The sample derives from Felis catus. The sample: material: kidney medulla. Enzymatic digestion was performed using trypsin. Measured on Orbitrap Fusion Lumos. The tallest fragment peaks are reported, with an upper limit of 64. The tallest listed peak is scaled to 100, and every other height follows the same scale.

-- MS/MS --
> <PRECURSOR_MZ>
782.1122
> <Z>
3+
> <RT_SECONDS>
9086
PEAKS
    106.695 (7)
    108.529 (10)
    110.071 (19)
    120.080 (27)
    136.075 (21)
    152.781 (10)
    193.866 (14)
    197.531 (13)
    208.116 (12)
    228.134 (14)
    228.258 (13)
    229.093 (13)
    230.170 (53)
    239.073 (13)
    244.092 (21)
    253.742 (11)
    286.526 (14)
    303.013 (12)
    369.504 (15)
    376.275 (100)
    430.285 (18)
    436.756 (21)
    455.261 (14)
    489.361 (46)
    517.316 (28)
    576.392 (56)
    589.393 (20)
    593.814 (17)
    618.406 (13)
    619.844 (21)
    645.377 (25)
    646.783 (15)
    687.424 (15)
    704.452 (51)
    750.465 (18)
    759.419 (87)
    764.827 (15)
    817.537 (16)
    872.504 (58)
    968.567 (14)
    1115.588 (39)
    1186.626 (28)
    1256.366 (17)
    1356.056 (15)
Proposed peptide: (tmt)-SLSQNIQDALNNLQSIK(tmt)
Certainty: 0.99
Also possible: none
Modifications: a TMT 6/10/11-plex tag on the N-terminus and a TMT 6/10/11-plex tag on K17
Monoisotopic mass: 2343.3164 Da
Precursor mass error: -0.7 ppm
Share of listed intensity explained: 63%
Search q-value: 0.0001
Protein's organism: Felis catus
Measured neutral mass: 2343.315 Da
What each peak is: 228.134 is internal NI, 229.093 is internal NN, 230.170 is tag ion, 244.092 is internal QD, 376.275 is y1, 430.285 is b2, 455.261 is internal LNNL, 489.361 is y2, 517.316 is b3, 576.392 is y3, 645.377 is b4, 687.424 is y4-17, 704.452 is y4, 759.419 is b5, 817.537 is y5, 872.504 is b6, 1115.588 is b8, 1186.626 is b9